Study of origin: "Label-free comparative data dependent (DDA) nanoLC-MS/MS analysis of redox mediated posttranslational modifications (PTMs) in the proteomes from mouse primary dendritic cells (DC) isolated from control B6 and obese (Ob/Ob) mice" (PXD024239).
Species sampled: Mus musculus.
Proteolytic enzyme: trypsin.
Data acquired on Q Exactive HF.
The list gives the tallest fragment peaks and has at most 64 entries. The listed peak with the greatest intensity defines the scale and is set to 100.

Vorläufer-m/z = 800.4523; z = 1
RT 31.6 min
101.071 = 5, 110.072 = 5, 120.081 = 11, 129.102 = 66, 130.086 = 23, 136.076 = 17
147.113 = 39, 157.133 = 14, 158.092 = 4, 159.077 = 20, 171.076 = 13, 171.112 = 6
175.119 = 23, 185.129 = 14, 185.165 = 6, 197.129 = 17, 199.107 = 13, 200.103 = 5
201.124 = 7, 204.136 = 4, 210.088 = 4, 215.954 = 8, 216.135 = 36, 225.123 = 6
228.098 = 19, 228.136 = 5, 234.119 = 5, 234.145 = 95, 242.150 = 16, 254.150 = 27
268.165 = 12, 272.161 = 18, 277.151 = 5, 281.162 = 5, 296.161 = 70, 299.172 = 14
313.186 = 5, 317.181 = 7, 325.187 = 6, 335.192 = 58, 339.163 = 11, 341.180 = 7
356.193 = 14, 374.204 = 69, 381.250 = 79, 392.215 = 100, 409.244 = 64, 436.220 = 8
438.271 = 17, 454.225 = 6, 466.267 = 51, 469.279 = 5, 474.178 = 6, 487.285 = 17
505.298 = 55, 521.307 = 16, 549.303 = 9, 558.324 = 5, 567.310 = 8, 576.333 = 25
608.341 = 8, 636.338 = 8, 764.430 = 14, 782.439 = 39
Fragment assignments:
ion	m/z
y1	147.113
y2	234.145
y3	335.192
y4	392.215
y5	505.298
y6	576.333
b2	225.123
b3	296.161
b4	409.244
b5	466.267
b6	567.310
y1-18	129.102
y2-18	216.135
y3-18	317.181
y4-18	374.204
y5-18	487.285
y6-18	558.324
b6-18	549.303
b7-18	636.338
a2	197.129
a3	268.165
a4	381.250
a5	438.271
precursor-18	782.439
internal-IA-28	157.133
internal-GT	159.077
internal-LG	171.112
internal-IA	185.129
internal-ALG	242.150
internal-LGT-18	254.150
internal-LGT	272.161
imm. Q	101.071
Interpretation: (pyro)-QIALGTSK
ID confidence: high
Modifications: cyclisation to pyroglutamate on the N-terminus
Calculated mass: 799.4440 Da
Matched intensity: 78%
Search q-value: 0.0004
Measured neutral mass: 799.445 Da
Stretches of unproven order: Q1-I2